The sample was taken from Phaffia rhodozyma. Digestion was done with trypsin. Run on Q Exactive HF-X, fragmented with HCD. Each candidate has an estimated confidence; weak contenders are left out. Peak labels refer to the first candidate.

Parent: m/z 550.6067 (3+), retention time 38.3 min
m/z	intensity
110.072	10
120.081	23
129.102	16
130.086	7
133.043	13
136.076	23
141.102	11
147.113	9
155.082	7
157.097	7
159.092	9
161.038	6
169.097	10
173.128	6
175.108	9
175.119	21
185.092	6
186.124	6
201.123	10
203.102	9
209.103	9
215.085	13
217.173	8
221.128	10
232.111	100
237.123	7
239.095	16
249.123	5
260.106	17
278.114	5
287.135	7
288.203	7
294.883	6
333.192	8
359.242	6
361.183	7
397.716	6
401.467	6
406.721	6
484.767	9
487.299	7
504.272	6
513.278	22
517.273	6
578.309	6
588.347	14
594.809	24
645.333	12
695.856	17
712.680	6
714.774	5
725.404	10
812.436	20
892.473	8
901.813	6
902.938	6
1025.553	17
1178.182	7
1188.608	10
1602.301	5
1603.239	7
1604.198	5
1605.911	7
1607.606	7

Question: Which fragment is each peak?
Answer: y1 +R (175.119), y3 +LA (359.242), y4 +Q (487.299), y5 +T (588.347), y6 +H (725.404), y7 +S (812.436), y7^2 (406.721), y9^2 +GV (484.767), y10 +G (1025.553), y10^2 (513.278), y11 +Y (1188.608), y11^2 (594.809), y12^2 +T (645.333), y13^2 +T (695.856), b2 +C(cam)V (260.106), y7-H2O^2 (397.716), y10-H2O^2 (504.272), a1 (133.043), a2 (232.111), GV-CO internal (129.102), GV internal (157.097), VT-CO internal (173.128), TT-CO internal (175.108), TT-H2O internal (185.092), VT internal (201.123), TT internal (203.102), YGG internal (278.114), immonium H (110.072), immonium Y (136.076)

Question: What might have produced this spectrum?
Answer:
1) C(cam)VTTYGGVSHTQLAR, 99%

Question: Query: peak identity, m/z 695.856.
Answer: The signal at m/z 695.856 is annotated y13^2: the last 13 residues (TTYGGVSHTQLAR), charge 2+.

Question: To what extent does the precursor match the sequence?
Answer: The deviation from the calculated m/z of 550.6070 is -0.5 ppm.

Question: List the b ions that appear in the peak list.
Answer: b2.